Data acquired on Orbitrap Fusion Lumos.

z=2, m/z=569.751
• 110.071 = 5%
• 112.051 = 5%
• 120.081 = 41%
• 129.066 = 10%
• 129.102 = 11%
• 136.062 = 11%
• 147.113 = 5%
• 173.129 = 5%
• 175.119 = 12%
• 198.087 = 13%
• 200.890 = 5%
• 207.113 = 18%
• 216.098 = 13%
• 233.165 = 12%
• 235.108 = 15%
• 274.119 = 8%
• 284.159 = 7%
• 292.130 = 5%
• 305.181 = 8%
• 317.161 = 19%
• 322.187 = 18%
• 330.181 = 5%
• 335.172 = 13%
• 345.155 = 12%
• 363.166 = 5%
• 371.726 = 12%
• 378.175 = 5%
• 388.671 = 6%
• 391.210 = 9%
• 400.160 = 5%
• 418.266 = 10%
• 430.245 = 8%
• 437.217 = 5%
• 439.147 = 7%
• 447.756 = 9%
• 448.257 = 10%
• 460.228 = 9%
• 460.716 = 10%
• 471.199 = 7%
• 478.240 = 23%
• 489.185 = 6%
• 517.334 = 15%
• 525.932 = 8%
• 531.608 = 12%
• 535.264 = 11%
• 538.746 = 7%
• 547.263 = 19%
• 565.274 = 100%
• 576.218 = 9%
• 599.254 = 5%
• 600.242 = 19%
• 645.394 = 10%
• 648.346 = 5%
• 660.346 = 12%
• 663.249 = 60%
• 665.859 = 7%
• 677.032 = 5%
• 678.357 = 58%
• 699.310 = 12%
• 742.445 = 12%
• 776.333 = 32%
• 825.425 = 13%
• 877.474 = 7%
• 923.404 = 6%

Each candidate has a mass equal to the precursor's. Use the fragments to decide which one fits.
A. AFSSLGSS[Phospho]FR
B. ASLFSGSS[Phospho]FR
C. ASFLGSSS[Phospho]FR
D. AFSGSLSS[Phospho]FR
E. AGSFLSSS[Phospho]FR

Chosen: E (AGSFLSSS[Phospho]FR).

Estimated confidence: very strong
Fragment ions:
| m/z | ion |
|---|---|
| 175.119 | y1 |
| 322.187 | y2 |
| 489.185 | y3 |
| 576.218 | y4 |
| 663.249 | y5 |
| 776.333 | y6 |
| 388.671 | y6++ |
| 923.404 | y7 |
| 129.066 | b2 |
| 216.098 | b3 |
| 363.166 | b4 |
| 391.210 | y3-H3PO4 |
| 478.240 | y4-H3PO4 |
| 565.274 | y5-H3PO4 |
| 678.357 | y6-H3PO4 |
| 825.425 | y7-H3PO4 |
| 198.087 | b3-H2O |
| 345.155 | b4-H2O |
| 335.172 | a4 |
| 207.113 | internal SF-CO |
| 235.108 | internal SF |
| 274.119 | internal GSF-H2O |
| 292.130 | internal GSF |
| 120.081 | immonium F |